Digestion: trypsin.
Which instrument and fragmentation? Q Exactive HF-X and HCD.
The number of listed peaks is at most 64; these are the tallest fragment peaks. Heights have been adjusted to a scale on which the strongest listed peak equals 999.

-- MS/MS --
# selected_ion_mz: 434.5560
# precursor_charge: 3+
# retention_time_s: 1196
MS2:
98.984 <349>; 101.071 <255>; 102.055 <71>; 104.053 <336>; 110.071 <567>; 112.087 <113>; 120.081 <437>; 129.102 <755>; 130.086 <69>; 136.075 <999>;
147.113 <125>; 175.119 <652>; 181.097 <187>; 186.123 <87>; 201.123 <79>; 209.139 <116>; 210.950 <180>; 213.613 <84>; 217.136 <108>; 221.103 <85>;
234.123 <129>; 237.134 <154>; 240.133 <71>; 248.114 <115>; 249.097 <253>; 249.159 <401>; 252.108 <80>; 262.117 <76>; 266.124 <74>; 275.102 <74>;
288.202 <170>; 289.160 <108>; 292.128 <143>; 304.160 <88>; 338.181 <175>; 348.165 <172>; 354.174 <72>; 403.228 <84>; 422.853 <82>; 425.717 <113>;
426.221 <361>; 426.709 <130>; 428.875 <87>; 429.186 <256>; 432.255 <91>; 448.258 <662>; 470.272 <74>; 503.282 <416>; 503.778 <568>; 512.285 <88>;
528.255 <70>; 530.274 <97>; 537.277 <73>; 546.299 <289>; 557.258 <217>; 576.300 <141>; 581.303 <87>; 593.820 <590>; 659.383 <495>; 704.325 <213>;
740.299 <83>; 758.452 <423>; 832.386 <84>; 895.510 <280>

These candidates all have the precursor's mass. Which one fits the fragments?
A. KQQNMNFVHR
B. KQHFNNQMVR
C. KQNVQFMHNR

Answer: C
Tally of matched b and y ions: 1 for A, 1 for B and 8 for C.

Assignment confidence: 0.99
Fragment assignments: 175.119 (y1), 110.071 (Imm-H), 120.081 (b2-H2O++), 426.221 (y3), 104.053 (Imm-M), 101.071 (Imm-Q), 557.258 (y4), 704.325 (y5), 112.087 (Imm-R-NH3), 289.160 (y2), 428.875 (precursor-NH3+++), 581.303 (b5-NH3), 832.386 (y6), 213.613 (y3++), 470.272 (b4), 354.174 (b3-NH3), 240.133 (b2-NH3)
Looks chimeric with: IYQHVINKER/3 at m/z 433.91, with 304.160 (y2), 432.255 (y3), 546.299 (y4), 659.383 (y5), 758.452 (y6), 895.510 (y7)